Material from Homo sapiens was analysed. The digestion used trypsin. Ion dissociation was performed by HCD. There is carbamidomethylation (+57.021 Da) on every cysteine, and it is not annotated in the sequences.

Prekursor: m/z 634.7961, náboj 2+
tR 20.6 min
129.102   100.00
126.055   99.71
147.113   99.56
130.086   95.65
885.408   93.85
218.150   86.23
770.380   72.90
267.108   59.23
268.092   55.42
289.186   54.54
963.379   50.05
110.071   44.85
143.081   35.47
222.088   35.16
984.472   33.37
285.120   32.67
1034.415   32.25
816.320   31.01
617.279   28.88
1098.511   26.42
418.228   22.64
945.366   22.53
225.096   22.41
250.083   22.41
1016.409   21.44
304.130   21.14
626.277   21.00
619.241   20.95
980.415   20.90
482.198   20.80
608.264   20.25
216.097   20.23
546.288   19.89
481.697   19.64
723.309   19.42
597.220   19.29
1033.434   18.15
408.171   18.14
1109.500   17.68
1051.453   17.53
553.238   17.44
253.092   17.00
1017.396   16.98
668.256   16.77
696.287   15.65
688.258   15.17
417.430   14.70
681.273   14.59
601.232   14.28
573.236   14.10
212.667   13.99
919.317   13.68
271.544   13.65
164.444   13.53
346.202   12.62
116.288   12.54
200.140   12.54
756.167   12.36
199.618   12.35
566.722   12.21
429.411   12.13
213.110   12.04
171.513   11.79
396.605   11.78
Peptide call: [Acetyl]-QNVDHSQEAAK
Estimated confidence: 0.99
Monoisotopic mass: 1267.5793 Da; Precursor error: -1.3 ppm; Matched intensity: 66%; Protein: Sulfhydryl oxidase 1 (QSOX1, O00391); Protein positions: 421-431; Taxon: Homo sapiens; Observed mass: 1267.578 Da
Explained peaks: y1 (147.113); y2 (218.150); y3 (289.186); y4 (418.228); y5 (546.288); y7 (770.380); y8 (885.408); y9 (984.472); y10 (1098.511); b2 (285.120); b6 (723.309); b8 (980.415); b9 (1051.453); y1-H2O (129.102); y1-NH3 (130.086); y2-H2O (200.140); b2-H2O (267.108); b2-NH3 (268.092); b5-NH3 (619.241); b8-NH3 (963.379); b8-H2O^2+ (481.697); b8-NH3^2+ (482.198); b9-H2O (1033.434); b9-NH3 (1034.415); b10-NH3^2+ (553.238); a1 (143.081); precursor-NH3^2+ (626.277); internal SQ (216.097); internal HS (225.096); internal DH (253.092); Imm-H (110.071)